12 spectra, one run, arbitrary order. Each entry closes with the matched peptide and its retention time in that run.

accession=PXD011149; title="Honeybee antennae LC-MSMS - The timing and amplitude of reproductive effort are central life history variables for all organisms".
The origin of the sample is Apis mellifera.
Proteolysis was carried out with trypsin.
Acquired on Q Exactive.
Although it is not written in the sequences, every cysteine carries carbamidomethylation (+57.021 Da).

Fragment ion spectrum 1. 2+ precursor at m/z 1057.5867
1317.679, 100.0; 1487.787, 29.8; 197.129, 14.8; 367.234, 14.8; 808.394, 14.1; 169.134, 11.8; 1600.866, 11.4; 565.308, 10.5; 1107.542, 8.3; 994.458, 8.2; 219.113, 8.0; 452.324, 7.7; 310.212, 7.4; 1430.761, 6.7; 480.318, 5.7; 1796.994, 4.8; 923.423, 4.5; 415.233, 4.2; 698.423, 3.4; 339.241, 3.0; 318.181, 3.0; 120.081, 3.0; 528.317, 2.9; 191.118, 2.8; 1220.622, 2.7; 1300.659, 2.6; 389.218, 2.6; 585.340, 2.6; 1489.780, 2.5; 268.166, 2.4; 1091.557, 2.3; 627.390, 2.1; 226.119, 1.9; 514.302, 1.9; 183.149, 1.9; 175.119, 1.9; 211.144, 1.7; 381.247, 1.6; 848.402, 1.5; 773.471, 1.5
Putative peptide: FAVPVIGLPILADQDYQVR
P(correct): 99%
Fragment matches: imm F at 120.081 | internal VP-CO at 169.134 | y1 at 175.119 | internal LP-CO at 183.149 | a2 at 191.118 | internal VP at 197.129 | internal LP at 211.144 | b2 at 219.113 | internal AVP at 268.166 | internal PVI at 310.212 | b3 at 318.181 | internal AVPV at 367.234 | internal IGLP at 381.247 | b4 at 415.233 | internal PVIGL at 480.318 | b5 at 514.302 | y4 at 565.308 | b6 at 627.390 | y6 at 808.394 | y7 at 923.423 | y8 at 994.458 | y9 at 1107.542 | y10 at 1220.622 | y11-NH3 at 1300.659 | y11 at 1317.679 | y12 at 1430.761 | y13 at 1487.787 | y14 at 1600.866 | y16 at 1796.994
Recorded at 101.7 min

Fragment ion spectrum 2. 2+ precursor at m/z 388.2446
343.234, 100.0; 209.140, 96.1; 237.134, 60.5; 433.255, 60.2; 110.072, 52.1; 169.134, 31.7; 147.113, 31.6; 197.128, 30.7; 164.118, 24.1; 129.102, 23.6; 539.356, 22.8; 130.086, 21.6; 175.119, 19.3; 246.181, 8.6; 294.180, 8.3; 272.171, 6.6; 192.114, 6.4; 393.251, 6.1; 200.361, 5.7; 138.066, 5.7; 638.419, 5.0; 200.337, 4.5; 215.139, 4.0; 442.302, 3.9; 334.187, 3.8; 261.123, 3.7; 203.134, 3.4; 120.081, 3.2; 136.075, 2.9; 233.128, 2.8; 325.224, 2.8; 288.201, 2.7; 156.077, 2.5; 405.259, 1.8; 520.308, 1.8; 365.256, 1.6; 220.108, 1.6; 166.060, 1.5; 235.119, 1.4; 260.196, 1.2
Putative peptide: HVPVPVK
P(correct): 99%
Fragment matches: imm H at 110.072 | y1-H2O at 129.102 | y1-NH3 at 130.086 | y1 at 147.113 | internal VP-CO at 169.134 | internal VP at 197.128 | a2 at 209.140 | b2 at 237.134 | y2 at 246.181 | internal PVP at 294.180 | y3-H2O at 325.224 | b3 at 334.187 | y3 at 343.234 | internal VPVP at 393.251 | a4 at 405.259 | b4 at 433.255 | y4 at 442.302 | y5 at 539.356 | y6 at 638.419
Recorded at 10.7 min

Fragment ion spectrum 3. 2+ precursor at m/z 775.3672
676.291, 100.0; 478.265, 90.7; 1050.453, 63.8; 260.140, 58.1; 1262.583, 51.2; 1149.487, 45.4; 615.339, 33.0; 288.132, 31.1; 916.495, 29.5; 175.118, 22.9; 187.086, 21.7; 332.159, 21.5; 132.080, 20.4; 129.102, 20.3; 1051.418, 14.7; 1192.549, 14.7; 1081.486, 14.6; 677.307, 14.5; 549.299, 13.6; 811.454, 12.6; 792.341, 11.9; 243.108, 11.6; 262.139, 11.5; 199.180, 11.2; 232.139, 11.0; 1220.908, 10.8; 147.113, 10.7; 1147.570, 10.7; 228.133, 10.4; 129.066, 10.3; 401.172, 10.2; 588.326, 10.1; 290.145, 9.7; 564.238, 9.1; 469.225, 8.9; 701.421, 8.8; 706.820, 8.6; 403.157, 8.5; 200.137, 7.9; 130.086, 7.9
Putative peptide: TWDCASQLNLVDK
P(correct): 99%
Fragment matches: y1-H2O at 129.102 | y1-NH3 at 130.086 | y1 at 147.113 | a2 at 260.140 | y2 at 262.139 | b2 at 288.132 | b3 at 403.157 | y5 at 588.326 | y6 at 701.421 | y7-H2O at 811.454 | y8 at 916.495 | y10 at 1147.570 | y11 at 1262.583
Recorded at 47.2 min

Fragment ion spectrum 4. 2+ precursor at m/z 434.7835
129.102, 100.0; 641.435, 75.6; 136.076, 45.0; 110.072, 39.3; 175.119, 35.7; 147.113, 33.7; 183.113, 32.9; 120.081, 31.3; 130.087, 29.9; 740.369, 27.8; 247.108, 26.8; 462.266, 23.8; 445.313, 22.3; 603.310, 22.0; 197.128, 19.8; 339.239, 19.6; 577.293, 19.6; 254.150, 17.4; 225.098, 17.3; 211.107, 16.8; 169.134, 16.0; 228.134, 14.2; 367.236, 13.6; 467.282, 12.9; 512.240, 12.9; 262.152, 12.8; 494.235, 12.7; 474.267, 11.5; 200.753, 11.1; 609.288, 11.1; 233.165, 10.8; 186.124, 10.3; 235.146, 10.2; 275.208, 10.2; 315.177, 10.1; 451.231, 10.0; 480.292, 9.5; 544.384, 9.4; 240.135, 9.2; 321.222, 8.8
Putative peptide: LNPVGLKK
P(correct): 99%
Fragment matches: y1-H2O at 129.102 | y1-NH3 at 130.087 | y1 at 147.113 | b2-NH3 at 211.107 | b2 at 228.134 | internal PVG at 254.150 | y2 at 275.208 | y6 2+ at 321.222 | internal PVGL at 367.236 | y4 at 445.313 | y5 at 544.384 | y6 at 641.435
Recorded at 11.1 min

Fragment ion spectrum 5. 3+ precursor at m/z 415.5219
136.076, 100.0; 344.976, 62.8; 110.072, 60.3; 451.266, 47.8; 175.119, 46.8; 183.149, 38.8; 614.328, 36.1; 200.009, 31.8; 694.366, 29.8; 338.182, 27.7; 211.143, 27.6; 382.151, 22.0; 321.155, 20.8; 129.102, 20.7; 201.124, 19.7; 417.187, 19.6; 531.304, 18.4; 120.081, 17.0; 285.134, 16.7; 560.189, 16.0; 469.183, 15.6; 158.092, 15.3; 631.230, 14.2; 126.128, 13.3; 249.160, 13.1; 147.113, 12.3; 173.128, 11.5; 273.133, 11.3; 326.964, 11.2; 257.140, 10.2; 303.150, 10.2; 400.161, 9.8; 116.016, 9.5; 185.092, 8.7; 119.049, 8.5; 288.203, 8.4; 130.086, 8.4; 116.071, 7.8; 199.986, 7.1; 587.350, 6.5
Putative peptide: HFDCAYIYR
P(correct): 99%
Fragment matches: imm H at 110.072 | imm F at 120.081 | imm Y at 136.076 | y1-NH3 at 158.092 | y1 at 175.119 | a2 at 257.140 | b2 at 285.134 | y2-NH3 at 321.155 | y2 at 338.182 | b3-H2O at 382.151 | b3 at 400.161 | y3 at 451.266 | b4 at 560.189 | y4 at 614.328 | b5 at 631.230
Recorded at 42.1 min

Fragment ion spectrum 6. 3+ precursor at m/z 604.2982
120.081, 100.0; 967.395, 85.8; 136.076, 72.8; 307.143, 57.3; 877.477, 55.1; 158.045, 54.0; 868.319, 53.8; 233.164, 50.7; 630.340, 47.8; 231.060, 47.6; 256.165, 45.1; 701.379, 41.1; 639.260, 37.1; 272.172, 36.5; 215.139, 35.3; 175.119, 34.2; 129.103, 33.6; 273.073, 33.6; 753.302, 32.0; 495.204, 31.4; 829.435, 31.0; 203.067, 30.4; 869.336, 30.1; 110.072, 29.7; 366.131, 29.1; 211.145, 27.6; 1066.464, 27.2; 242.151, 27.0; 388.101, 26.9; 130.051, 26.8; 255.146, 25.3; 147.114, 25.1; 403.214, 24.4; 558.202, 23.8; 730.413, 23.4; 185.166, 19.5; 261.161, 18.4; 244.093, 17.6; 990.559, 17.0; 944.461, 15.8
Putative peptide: FISDYLQDQANLMPR
P(correct): 99%
Fragment matches: imm F at 120.081 | imm Y at 136.076 | y1 at 175.119 | a2 at 233.164 | y2-NH3 at 255.146 | b2 at 261.161 | y2 at 272.172 | internal SDY at 366.131 | y3 at 403.214 | y5 at 630.340 | y6 at 701.379 | y7 at 829.435 | y8 at 944.461
Recorded at 74.6 min

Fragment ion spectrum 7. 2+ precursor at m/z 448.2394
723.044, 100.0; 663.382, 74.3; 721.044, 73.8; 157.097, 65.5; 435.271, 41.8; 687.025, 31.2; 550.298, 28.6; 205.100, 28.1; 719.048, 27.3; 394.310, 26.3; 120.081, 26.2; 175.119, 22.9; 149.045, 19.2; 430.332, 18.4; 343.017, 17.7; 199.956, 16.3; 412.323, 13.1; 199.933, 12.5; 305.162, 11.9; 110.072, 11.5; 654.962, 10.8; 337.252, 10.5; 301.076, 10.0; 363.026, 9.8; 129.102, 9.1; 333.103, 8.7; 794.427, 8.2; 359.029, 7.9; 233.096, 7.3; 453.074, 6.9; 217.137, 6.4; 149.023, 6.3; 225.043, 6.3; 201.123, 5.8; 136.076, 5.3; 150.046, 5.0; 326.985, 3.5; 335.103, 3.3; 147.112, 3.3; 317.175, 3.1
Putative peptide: TMIDIFR
P(correct): 99%
Fragment matches: imm F at 120.081 | y1 at 175.119 | a2 at 205.100 | b2 at 233.096 | y2-NH3 at 305.162 | y3 at 435.271 | y4 at 550.298 | y5 at 663.382 | y6 at 794.427
Recorded at 54.1 min

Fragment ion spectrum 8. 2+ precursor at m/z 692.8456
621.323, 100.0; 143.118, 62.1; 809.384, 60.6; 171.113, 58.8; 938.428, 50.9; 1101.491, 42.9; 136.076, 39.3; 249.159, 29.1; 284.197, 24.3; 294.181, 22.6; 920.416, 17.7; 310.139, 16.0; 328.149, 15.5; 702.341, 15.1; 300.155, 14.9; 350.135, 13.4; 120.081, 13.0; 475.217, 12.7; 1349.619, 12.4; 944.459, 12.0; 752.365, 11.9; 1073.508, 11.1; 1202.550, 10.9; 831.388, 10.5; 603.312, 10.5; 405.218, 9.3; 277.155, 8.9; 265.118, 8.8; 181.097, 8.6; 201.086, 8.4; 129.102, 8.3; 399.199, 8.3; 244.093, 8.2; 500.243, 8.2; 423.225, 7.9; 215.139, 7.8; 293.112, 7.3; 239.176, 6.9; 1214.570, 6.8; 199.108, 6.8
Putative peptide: GILYEGMPTEFK
P(correct): 99%
Fragment matches: imm F at 120.081 | y1-H2O at 129.102 | imm Y at 136.076 | a2 at 143.118 | b2 at 171.113 | internal PT-H2O at 181.097 | internal PT at 199.108 | internal YE-CO at 265.118 | y2-NH3 at 277.155 | b3 at 284.197 | internal YE at 293.112 | y2 at 294.181 | internal PTE-H2O at 310.139 | internal PTE at 328.149 | internal YEG at 350.135 | y3 at 423.225 | internal PTEF at 475.217 | y5-H2O at 603.312 | y5 at 621.323 | y6 at 752.365 | y7 at 809.384 | y8-H2O at 920.416 | y8 at 938.428 | b9-H2O at 944.459 | y9 at 1101.491 | y10 at 1214.570
Probable second peptide in the scan: VAELADQFEELETTTHDK (3+, m/z 692.66): b3 at 300.155 | y3 at 399.199 | y4 at 500.243 | y6 at 702.341 | y7 at 831.388 | y9 at 1073.508 | y10 at 1202.550 | y11 at 1349.619
Recorded at 57.1 min

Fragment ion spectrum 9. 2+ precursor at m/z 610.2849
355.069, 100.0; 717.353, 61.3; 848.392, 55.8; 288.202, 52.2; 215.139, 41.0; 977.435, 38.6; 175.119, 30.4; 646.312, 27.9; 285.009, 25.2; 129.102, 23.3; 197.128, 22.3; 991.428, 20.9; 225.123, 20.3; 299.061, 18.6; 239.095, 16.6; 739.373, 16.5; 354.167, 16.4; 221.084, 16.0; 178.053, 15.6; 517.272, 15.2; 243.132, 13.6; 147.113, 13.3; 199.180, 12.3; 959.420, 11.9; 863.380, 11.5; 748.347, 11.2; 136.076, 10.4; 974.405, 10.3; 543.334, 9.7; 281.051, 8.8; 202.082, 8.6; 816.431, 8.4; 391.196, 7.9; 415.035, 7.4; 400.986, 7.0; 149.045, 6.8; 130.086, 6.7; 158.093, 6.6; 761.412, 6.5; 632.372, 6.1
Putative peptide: ELEMAENDLR
P(correct): 99%
Fragment matches: y1-NH3 at 158.093 | y1 at 175.119 | a2 at 215.139 | b2-H2O at 225.123 | b2 at 243.132 | y2 at 288.202 | b3-H2O at 354.167 | y4 at 517.272 | y5 at 646.312 | y6 at 717.353 | y7 at 848.392 | y8-H2O at 959.420 | y8 at 977.435
Recorded at 24.7 min

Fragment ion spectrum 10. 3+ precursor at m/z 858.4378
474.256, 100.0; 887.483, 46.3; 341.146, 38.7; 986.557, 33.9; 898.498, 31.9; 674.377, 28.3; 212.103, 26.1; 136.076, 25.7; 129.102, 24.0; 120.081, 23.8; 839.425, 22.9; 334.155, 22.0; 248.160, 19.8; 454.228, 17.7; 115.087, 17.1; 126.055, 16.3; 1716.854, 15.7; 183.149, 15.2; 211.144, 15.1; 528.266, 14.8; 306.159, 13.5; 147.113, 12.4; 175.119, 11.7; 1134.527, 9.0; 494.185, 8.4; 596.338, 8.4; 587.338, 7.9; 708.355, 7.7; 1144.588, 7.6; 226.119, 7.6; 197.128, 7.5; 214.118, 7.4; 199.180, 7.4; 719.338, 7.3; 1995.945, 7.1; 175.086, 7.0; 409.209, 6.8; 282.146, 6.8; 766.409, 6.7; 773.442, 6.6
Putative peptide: FWCPTTVELPNEIVNVSLPETK
P(correct): 99%
Fragment matches: imm F at 120.081 | y1-H2O at 129.102 | y1 at 147.113 | internal LP-CO at 183.149 | internal LP at 211.144 | internal PN at 212.103 | internal VN at 214.118 | y2 at 248.160 | a2 at 306.159 | b2 at 334.155 | internal PNE at 341.146 | internal ELPN at 454.228 | y4 at 474.256 | b3 at 494.185 | internal PTTVE at 528.266 | y5 at 587.338 | y6 at 674.377 | y7 at 773.442 | y8 at 887.483 | y9 at 986.557 | b9 at 1134.527
Recorded at 95.1 min

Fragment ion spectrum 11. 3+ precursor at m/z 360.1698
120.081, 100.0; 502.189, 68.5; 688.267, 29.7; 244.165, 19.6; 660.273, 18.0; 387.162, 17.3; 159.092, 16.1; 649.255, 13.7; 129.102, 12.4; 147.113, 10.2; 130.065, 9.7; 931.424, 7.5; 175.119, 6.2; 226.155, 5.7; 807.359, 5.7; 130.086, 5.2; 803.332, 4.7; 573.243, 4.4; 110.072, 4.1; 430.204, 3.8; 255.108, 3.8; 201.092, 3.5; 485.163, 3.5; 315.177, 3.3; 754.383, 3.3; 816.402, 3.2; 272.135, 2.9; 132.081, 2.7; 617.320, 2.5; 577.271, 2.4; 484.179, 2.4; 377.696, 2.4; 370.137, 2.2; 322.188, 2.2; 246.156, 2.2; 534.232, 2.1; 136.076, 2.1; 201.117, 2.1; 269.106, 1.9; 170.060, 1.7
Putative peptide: FDRDDWPK
P(correct): 99%
Fragment matches: imm F at 120.081 | y1-H2O at 129.102 | y1-NH3 at 130.086 | y1 at 147.113 | imm W at 159.092 | y2-H2O at 226.155 | y2 at 244.165 | internal DR at 272.135 | internal DRD at 387.162 | internal DRDD at 502.189 | b4 at 534.232 | internal RDDW at 573.243 | b5 at 649.255 | y6 at 816.402 | y7 at 931.424
Recorded at 24.8 min

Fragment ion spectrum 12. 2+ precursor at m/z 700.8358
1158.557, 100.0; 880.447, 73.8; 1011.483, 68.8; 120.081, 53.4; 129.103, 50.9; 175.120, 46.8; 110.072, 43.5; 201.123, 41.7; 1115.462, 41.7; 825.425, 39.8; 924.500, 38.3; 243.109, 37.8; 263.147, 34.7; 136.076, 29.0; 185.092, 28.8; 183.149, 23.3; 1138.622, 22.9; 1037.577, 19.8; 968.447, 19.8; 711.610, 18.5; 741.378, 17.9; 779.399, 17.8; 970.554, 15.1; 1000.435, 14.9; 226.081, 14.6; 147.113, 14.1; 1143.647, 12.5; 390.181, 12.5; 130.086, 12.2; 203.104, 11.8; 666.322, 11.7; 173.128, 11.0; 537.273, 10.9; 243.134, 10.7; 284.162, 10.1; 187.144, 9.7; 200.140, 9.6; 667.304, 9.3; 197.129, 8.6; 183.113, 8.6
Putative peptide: NQFMTIENTFR
P(correct): 99%
Fragment matches: imm F at 120.081 | y1 at 175.120 | b2-NH3 at 226.081 | b2 at 243.109 | internal IE at 243.134 | b3 at 390.181 | y4 at 537.273 | y5 at 666.322 | y6 at 779.399 | y7 at 880.447 | y8 at 1011.483 | y9 at 1158.557
Recorded at 59.4 min